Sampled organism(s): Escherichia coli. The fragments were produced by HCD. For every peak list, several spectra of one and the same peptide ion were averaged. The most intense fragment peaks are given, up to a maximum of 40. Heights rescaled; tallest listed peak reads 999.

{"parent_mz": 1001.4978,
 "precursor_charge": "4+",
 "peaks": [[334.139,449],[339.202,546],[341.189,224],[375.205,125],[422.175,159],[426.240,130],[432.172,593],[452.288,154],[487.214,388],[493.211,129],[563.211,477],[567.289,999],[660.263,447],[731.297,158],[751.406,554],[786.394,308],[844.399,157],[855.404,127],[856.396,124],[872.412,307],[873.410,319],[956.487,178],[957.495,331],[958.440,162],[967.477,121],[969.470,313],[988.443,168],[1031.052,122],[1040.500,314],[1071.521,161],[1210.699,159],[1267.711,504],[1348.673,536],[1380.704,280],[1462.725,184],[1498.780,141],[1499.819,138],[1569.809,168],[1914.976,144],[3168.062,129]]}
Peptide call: TTNDMPIVDPQGFDALNLFPLQINPHFTN[+0.9840]ALPEGHK
Confidence: 90%
Share of listed intensity explained: 61%
Protein match: Peptidase E (pepE, P0A7C6)
Taxon: Escherichia coli
Peak labels:
y3: 341.189
y5: 567.289
y7: 751.406
y9: 967.477
y12: 1348.673
y13: 1462.725
y17(2+): 957.495
y18(2+): 1031.052
b4: 432.172
b5: 563.211
b6: 660.263
b8: 872.412
b8-NH3: 855.404
internal FDA: 334.139
internal PLQ: 339.202
internal NLF: 375.205
internal PLQI: 452.288
b8-NH3 13C: 856.396
b8 13C: 873.410